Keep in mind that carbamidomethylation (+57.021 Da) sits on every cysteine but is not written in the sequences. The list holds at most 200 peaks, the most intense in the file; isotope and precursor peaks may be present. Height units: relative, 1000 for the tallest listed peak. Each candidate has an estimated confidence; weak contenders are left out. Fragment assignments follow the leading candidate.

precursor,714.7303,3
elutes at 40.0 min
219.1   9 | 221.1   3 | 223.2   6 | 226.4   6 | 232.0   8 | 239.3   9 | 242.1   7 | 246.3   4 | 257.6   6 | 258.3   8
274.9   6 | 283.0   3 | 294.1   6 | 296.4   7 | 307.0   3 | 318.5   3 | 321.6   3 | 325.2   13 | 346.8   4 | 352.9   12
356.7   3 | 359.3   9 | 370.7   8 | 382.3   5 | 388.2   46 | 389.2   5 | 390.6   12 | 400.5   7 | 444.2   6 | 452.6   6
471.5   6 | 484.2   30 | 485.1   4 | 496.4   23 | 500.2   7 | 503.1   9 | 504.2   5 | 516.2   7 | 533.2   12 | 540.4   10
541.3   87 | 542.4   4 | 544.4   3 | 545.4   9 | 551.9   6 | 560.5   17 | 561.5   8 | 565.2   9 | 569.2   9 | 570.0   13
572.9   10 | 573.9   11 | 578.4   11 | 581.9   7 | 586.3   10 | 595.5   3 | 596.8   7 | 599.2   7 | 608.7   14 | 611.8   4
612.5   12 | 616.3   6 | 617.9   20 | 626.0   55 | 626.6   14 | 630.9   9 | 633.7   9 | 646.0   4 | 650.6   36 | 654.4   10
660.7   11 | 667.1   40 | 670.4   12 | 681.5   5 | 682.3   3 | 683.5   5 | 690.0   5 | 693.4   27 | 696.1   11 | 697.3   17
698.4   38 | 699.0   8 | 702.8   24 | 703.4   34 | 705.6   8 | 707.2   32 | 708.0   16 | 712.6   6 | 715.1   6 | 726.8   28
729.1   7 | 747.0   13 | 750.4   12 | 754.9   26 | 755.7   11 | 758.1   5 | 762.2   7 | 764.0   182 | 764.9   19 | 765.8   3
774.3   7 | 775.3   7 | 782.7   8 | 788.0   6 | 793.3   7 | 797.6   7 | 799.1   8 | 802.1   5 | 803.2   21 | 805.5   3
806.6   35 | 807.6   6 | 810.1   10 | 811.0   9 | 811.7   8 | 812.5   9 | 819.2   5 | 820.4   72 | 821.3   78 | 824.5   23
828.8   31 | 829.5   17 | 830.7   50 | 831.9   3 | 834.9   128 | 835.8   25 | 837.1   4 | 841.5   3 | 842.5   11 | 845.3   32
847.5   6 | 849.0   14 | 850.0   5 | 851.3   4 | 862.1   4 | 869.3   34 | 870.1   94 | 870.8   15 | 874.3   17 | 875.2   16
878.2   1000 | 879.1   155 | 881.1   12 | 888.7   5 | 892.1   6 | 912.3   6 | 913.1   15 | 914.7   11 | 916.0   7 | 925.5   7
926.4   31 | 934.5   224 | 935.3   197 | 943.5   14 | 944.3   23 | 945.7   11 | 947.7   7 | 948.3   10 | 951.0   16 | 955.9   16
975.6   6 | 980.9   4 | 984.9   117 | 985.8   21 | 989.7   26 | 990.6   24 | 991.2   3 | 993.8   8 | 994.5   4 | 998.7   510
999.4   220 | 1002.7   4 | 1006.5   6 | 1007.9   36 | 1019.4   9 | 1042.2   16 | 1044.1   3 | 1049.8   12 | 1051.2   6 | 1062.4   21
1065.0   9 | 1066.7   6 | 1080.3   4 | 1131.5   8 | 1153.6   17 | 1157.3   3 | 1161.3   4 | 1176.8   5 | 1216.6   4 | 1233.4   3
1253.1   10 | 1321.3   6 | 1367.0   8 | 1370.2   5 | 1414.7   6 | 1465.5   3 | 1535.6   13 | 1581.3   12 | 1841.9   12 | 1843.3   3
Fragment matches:
- 388.2: y3 +LQK
- 667.1: y11++
- 626.0: b10++
- 707.2: b11++ +Y
- 764.0: b12++ +I
- 820.4: b13++ +I
- 878.2: b14++ +D
- 934.5: b15++ +L
- 998.7: b16++ +Q
- 698.4: b11-H2O++
- 754.9: b12-H2O++
- 989.7: b16-H2O++
- 984.9: y16-H2O++ or y16-NH3++
- 389.2: y3 iso1
Candidate: RYIFTERNGIYIIDLQK
Conf.: 99%
Also possible: -
Modified residues: none
Calculated monoisotopic mass: 2141.1633 Da
Precursor error: +2.7 ppm
Intensity explained: 46%
Source protein: Small ribosomal subunit protein uS2 (rpsB, A0A2T5IKB4)
Observed mass: 2141.169 Da
Residues whose order the peaks leave open: R1-E6, R7-I10

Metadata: Sample organism: Trichococcus patagoniensis. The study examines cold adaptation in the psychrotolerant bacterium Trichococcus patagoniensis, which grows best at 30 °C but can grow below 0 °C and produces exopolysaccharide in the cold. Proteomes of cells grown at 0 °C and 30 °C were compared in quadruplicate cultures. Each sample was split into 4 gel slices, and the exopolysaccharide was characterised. Sample details: strain: DSM 18806T; material: cells; treatment: growth at 30 °C; extract: French press lysate, in-gel tryptic digest; fraction: gel slice c. Peptides were produced with trypsin as the protease. Instrument: LTQ Orbitrap, CID. Low-resolution MS/MS; allow 0.5 m/z on fragment masses.